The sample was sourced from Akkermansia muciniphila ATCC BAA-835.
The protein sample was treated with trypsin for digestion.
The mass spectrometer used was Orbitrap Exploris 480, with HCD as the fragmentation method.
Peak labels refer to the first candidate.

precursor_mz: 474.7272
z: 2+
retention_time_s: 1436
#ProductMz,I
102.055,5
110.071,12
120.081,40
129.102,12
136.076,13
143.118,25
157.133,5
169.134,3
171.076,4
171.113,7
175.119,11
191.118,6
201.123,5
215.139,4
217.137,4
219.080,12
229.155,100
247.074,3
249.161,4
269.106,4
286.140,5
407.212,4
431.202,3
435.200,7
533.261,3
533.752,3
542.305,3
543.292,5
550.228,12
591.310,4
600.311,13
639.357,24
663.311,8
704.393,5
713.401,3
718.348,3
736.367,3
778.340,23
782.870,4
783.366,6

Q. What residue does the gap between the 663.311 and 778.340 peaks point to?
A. Here the gap is 115.029, a match for aspartate (D) with its residue mass of 115.027.

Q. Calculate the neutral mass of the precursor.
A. 947.440 Da, from (m/z − 1.00728) × 2.

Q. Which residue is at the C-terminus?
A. R, arginine.

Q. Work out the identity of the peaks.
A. {"175.119": "y1 +R", "435.200": "y3 +ME", "550.228": "y4 +D", "663.311": "y5 +I", "778.340": "y6 +D", "171.113": "b2 +GL", "286.140": "b3 +D", "143.118": "a2", "102.055": "E immonium"}

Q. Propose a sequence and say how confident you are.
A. GLDIDMER, confident

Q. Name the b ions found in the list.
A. b2 and b3.

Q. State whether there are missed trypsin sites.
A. No missed cleavages.

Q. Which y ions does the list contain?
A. y1, y3, y4, y5 and y6.

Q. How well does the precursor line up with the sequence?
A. Calculated m/z: 474.7264; error: +1.7 ppm.